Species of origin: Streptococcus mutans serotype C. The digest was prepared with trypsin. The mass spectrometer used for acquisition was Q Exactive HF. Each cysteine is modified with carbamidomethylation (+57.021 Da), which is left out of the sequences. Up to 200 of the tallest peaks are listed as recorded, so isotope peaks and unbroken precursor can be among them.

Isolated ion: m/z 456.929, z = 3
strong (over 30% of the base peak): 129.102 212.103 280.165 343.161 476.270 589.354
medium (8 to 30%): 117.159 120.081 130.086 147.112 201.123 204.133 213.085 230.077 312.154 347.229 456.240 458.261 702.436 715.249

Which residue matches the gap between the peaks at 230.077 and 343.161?
Delta = 113.084; match: leucine or isoleucine (L/I) (residue mass 113.084).

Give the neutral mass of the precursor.
Take the m/z, subtract 1.00728, multiply what remains by 3, and you get 1367.765 Da.

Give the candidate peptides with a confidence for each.
NDLIPNLLETVK (99%)

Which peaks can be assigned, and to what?
- y1-H2O+, 129.102
- y1-NH3+, 130.086
- y1+, 147.112
- int(TV), 201.123
- int(PN), 212.103
- b2+, 230.077
- b3+, 343.161
- y3+, 347.229
- y4-H2O+, 458.261
- y4+, 476.270
- y5+, 589.354
- y6+, 702.436